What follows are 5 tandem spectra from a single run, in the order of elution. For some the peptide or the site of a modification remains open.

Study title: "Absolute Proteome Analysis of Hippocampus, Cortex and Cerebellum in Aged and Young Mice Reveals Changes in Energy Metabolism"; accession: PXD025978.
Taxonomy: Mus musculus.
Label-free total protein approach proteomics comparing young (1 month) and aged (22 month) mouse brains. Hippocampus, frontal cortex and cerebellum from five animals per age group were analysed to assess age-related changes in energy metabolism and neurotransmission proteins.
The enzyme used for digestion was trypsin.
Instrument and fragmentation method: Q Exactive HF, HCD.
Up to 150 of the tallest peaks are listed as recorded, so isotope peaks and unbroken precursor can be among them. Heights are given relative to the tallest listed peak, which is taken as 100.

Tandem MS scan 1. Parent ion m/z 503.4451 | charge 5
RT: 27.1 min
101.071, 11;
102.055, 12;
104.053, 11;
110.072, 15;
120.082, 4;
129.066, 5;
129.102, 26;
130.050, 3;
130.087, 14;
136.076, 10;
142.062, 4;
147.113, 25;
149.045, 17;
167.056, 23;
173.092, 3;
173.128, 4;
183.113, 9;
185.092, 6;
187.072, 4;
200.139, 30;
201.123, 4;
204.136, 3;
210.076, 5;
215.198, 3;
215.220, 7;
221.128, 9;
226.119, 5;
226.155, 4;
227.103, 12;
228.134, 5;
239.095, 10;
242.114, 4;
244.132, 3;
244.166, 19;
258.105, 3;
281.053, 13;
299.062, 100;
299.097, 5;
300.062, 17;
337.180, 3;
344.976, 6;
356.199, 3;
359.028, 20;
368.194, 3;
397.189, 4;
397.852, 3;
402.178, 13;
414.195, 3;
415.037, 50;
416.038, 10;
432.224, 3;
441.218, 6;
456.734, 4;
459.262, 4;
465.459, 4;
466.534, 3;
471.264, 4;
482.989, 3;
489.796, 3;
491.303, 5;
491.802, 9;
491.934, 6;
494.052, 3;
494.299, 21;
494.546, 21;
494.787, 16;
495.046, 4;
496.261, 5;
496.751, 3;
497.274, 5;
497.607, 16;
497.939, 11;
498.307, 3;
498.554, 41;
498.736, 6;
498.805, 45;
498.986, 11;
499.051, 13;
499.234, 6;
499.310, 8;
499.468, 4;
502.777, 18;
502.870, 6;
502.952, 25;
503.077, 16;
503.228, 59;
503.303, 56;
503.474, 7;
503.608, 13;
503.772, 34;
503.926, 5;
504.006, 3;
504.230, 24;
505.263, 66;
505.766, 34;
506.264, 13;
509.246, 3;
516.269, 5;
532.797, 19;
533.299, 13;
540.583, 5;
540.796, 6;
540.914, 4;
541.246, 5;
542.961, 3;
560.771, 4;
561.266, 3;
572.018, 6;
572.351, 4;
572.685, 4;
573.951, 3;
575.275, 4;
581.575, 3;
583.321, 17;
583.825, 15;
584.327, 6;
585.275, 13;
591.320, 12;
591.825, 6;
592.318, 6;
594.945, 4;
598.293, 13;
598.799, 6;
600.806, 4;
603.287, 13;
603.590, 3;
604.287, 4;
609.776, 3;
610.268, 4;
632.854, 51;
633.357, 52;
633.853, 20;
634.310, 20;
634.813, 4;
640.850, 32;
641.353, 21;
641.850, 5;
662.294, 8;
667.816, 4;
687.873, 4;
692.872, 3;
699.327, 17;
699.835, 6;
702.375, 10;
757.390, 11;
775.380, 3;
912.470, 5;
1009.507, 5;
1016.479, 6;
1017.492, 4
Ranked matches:
- SRGSQSVEGAGVMAGEPPSHSSGGRK picked at isotope +1	90%
PTMs: none | Measured neutral mass: 2512.189 Da (M+1 peak)
Peak labels: y1 147.113; y6 591.320; y9 912.470; y9²⁺ 456.734; y10 1009.507; y10²⁺ 505.263; y10³⁺ 337.180; y12²⁺ 598.293; y14²⁺ 699.327; y18³⁺ 561.266; b6 603.287; b11 1016.479; y1-H2O 129.102; y1-NH3 130.087; y5-NH3²⁺ 244.132; y10-H2O²⁺ 496.261; y10-NH3²⁺ 496.751; y11-H2O²⁺ 560.771; b6-H2O 585.275; Imm-Q 101.071; Imm-E 102.055; Imm-M 104.053; Imm-H 110.072; y10²⁺ iso1 505.766; y10²⁺ iso2 506.264; y6 iso1 592.318; y12²⁺ iso1 598.799; b6 iso1 604.287; y14²⁺ iso1 699.835

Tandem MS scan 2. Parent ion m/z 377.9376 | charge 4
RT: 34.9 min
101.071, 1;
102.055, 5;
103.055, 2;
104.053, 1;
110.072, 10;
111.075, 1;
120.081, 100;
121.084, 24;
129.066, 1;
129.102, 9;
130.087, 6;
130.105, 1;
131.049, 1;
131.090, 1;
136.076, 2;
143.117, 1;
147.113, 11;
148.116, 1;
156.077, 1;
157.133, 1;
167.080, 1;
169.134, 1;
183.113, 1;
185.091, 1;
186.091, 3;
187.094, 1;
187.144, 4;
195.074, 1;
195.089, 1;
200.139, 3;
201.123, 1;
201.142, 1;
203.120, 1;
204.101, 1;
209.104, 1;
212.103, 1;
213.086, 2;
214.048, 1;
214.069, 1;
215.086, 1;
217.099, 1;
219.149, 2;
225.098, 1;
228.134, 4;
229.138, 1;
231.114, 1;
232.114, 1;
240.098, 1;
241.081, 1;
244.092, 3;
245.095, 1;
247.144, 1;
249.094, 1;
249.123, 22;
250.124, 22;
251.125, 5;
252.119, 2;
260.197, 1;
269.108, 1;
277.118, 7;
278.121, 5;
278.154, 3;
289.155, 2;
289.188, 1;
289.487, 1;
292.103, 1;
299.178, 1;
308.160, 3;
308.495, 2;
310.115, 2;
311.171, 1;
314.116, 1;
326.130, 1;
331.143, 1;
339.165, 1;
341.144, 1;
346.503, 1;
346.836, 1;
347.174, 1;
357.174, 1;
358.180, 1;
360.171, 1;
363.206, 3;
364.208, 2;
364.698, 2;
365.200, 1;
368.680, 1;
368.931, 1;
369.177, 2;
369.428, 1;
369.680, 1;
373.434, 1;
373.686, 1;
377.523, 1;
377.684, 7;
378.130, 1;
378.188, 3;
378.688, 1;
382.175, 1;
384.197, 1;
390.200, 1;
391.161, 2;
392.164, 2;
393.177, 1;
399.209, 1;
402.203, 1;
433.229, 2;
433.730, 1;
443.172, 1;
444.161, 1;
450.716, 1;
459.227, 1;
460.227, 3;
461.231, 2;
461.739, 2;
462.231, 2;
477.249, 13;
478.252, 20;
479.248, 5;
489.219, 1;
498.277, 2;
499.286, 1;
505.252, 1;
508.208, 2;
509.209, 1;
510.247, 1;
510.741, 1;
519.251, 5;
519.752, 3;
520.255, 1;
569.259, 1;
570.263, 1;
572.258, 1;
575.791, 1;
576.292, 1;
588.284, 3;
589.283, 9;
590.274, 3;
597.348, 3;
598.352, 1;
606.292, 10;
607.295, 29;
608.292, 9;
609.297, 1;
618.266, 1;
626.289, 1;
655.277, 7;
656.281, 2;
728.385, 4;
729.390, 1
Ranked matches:
- QETLDGHMVVRSH	80%
- none of these	20%
Measured neutral mass: 1507.721 Da
Peak labels: y1 156.077; y3 399.209; y4 498.277; y5 597.348; y5²⁺ 299.178; y6 728.385; y6²⁺ 364.698; y7²⁺ 433.229; y7³⁺ 289.155; y8²⁺ 461.739; y8³⁺ 308.160; y9²⁺ 519.251; y9³⁺ 346.503; y10²⁺ 575.791; y10³⁺ 384.197; y2-H2O 225.098; y9-H2O²⁺ 510.247; y9-NH3²⁺ 510.741; b2-H2O 240.098; b2-NH3 241.081; b3-H2O 341.144; b5-H2O 569.259; b6-H2O 626.289; b7-H2O²⁺ 382.175; a1 101.071; parent-H2O⁴⁺ 373.434; parent-NH3⁴⁺ 373.686; Imm-E 102.055; Imm-M 104.053; Imm-H 110.072; Imm-H iso1 111.075; y7³⁺ iso1 289.487; y8³⁺ iso1 308.495; y9³⁺ iso1 346.836; y9³⁺ iso2 347.174; y6²⁺ iso1 365.200; y7²⁺ iso1 433.730; y9²⁺ iso1 519.752; y9²⁺ iso2 520.255; b5-H2O iso1 570.263; y10²⁺ iso1 576.292; y5 iso1 598.352; y6 iso1 729.390

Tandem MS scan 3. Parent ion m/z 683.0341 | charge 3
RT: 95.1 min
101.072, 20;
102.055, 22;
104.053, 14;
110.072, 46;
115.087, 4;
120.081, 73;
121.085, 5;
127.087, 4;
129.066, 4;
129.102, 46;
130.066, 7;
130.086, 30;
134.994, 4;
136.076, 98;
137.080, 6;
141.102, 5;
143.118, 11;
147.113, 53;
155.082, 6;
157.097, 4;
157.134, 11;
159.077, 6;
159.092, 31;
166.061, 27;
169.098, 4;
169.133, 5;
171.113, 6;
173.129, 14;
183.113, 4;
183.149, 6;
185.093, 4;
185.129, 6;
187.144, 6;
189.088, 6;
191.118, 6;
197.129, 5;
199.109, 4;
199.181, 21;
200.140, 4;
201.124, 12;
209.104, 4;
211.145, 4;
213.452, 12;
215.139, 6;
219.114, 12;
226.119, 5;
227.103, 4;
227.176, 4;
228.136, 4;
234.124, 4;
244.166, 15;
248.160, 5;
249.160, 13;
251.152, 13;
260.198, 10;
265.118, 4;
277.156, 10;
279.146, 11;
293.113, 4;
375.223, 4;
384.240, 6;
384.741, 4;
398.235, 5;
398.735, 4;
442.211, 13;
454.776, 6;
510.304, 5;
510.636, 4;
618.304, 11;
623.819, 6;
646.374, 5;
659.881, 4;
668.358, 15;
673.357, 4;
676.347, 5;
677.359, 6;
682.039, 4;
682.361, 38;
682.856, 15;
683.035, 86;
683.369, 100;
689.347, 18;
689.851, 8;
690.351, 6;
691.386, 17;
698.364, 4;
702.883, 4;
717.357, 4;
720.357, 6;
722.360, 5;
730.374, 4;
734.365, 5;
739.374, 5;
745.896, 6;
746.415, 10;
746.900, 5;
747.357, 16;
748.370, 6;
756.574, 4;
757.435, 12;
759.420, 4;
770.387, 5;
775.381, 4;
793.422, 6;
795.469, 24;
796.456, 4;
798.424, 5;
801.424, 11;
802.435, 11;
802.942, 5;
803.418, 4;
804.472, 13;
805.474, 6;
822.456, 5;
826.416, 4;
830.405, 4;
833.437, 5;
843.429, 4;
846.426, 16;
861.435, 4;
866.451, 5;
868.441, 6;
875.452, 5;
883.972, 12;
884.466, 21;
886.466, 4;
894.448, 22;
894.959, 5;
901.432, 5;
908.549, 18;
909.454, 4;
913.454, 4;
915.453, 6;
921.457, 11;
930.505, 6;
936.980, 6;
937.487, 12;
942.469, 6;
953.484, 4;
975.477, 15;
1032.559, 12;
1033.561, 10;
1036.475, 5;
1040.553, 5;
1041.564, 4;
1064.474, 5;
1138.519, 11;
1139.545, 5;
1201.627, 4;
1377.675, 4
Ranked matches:
- AHRFLGLLYEVEENIDK picked at isotope +1	85%
- none of these	15%
PTMs: none | Measured neutral mass: 2046.080 Da (M+1 peak)
Peak labels: y1 147.113; y3 375.223; y5 618.304; y6 747.357; y7 846.426; y8 975.477; y9 1138.519; b2 209.104; b7 795.469; b7²⁺ 398.235; b8 908.549; b8²⁺ 454.776; y1-H2O 129.102; y1-NH3 130.086; b13-H2O²⁺ 770.387; b15-H2O²⁺ 883.972; b15-NH3²⁺ 884.466; Imm-E 102.055; Imm-H 110.072; Imm-F 120.081; Imm-Y 136.076; Imm-F iso1 121.085; Imm-Y iso1 137.080; b7²⁺ iso1 398.735

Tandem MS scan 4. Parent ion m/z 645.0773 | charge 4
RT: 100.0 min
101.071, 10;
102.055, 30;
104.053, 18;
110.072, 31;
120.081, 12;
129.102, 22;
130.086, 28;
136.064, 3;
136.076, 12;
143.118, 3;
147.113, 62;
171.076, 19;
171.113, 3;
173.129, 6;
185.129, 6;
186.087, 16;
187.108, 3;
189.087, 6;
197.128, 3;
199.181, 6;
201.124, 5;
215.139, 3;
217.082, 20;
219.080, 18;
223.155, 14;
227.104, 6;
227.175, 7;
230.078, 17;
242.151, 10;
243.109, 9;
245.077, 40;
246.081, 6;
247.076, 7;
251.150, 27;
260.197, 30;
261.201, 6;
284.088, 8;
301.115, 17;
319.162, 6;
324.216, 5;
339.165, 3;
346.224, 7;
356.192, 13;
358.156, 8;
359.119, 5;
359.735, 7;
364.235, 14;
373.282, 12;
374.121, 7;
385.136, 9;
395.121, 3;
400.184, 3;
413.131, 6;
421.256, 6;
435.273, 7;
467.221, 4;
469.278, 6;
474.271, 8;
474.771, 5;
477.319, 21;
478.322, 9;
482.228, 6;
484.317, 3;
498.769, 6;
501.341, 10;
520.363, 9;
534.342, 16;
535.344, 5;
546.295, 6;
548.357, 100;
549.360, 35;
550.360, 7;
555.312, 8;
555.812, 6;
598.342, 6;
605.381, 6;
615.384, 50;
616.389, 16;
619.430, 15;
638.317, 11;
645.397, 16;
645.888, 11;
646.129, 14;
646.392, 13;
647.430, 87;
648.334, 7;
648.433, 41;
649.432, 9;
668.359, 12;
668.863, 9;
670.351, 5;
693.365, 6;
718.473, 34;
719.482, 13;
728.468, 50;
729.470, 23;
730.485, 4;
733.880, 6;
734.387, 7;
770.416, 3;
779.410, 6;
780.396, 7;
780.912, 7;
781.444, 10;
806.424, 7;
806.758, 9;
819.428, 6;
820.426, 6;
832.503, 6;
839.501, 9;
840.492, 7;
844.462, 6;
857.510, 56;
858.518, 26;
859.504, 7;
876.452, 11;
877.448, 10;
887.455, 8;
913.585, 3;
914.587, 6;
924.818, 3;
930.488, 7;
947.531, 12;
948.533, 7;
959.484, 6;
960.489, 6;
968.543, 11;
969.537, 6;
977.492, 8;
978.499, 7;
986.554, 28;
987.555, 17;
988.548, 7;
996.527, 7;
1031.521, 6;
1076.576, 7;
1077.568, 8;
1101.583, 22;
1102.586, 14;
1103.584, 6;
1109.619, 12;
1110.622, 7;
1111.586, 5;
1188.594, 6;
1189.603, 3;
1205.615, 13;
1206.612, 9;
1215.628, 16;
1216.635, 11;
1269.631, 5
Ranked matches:
- THLRDM[Oxidation]IILPEMVGSMVGVYN[Deamidated]GK	65%
- TH[Oxidation]LRDMIILPEMVGSMVGVYN[Deamidated]GK	5%
- none of these	30%
Measured neutral mass: 2576.280 Da
Peak labels, taking the likeliest candidate: y1 147.113; y3 319.162; y4 482.228; y6 638.317; y21³⁺ 780.396; b8 996.527; b8²⁺ 498.769; b9 1109.619; b9²⁺ 555.312; b11²⁺ 668.359; b12²⁺ 733.880; y1-H2O 129.102; y1-NH3 130.086; y2-NH3 187.108; a8 968.543; Imm-E 102.055; Imm-M 104.053; Imm-H 110.072; Imm-Y 136.076; b9²⁺ iso1 555.812; b11²⁺ iso1 668.863; b12²⁺ iso1 734.387; b9 iso1 1110.622

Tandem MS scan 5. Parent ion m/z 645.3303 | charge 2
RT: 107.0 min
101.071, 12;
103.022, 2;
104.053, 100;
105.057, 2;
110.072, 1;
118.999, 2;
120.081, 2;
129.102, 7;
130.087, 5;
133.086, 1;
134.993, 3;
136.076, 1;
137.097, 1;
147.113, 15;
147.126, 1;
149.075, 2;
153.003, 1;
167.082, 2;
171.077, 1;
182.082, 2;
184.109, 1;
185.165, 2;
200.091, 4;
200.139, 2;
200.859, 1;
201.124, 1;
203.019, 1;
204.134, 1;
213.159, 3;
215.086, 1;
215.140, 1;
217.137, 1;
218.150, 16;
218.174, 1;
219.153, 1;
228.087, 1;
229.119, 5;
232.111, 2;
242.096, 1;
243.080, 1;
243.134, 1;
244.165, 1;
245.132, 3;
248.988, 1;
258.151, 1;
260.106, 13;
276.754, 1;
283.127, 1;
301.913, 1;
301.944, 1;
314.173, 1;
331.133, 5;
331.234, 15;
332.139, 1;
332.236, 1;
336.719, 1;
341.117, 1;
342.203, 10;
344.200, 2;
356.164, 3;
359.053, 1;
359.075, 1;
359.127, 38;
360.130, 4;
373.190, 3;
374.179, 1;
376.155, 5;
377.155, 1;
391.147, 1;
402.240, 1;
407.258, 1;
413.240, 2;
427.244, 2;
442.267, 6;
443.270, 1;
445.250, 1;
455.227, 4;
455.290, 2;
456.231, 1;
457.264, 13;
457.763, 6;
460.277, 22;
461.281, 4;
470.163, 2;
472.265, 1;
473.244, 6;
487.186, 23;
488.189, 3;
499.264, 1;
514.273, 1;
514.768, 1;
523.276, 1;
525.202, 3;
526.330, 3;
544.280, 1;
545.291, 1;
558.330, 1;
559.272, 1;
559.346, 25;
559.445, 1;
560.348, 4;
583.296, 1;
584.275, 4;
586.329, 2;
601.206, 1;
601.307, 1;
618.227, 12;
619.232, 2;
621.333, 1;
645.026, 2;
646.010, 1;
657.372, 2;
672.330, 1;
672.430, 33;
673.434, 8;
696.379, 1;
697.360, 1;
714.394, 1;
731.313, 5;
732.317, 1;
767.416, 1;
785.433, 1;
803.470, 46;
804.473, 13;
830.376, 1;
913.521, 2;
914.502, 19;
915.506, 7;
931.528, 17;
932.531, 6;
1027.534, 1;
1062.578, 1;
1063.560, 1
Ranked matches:
- EVM[Oxidation]Q[Ammonia-loss]MLVELAK	70%
- none of these	30%
Measured neutral mass: 1288.646 Da
Peak labels: y1 147.113; y2 218.150; y3 331.234; y4 460.277; y5 559.346; y6 672.430; y6²⁺ 336.719; y7 803.470; y7²⁺ 402.240; y8 914.502; b2 229.119; b3 376.155; b4 487.186; b5 618.227; b6 731.313; b7 830.376; y1-H2O 129.102; y1-NH3 130.087; y2-H2O 200.139; y4-H2O 442.267; b4-NH3 470.163; b5-NH3 601.206; a2 201.124; internal LV-CO 185.165; internal LV 213.159; internal Q[Ammonia-loss]M-CO 215.086; internal EL-CO 215.140; internal ML-CO 217.137; internal Q[Ammonia-loss]M 243.080; internal EL 243.134; internal ML 245.132; internal ELA 314.173; internal LVE 342.203; internal MLV 344.200; internal Q[Ammonia-loss]ML 356.164; internal VELA 413.240; internal LVEL 455.290; internal MLVE 473.244; Imm-M 104.053; Imm-M iso1 105.057; y2 iso1 219.153; y3 iso1 332.236; b3 iso1 377.155; y4-H2O iso1 443.270; y4 iso1 461.281; b4 iso1 488.189; y5 iso1 560.348; b5 iso1 619.232; y6 iso1 673.434; b6 iso1 732.317; y7 iso1 804.473; y8 iso1 915.506